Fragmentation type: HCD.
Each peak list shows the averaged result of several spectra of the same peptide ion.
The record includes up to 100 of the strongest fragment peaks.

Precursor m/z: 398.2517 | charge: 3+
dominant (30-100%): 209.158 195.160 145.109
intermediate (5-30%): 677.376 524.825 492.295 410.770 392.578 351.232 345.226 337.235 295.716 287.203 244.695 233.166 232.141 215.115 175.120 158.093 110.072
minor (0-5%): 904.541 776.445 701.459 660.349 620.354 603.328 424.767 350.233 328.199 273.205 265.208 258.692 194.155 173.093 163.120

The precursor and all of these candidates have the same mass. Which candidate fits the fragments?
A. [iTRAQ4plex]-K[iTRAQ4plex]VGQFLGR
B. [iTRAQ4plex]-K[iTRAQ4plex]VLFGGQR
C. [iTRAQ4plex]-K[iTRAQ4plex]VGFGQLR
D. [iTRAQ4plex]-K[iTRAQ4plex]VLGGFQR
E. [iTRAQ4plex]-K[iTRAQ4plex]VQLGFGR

Candidate A: [iTRAQ4plex]-K[iTRAQ4plex]VGQFLGR. Matched b and y fragment ions: 13 for A, 5 for B, 7 for C, 5 for D and 6 for E.

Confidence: near certain, 99%
Assigned peaks:
- b1++, 209.158
- tag ion, 145.109
- y1, 175.120
- b4++, 351.232
- y2, 232.141
- y4, 492.295
- y1-NH3, 158.093
- y3, 345.226
- y6, 677.376
- y2-NH3, 215.115
- p-NH3+++, 392.578
- b3++, 287.203
- y7, 776.445
- b2++, 258.692
- b5++, 424.767
- y5-NH3, 603.328
- b4, 701.459
- y5, 620.354
- y3-NH3, 328.199
- y6-NH3, 660.349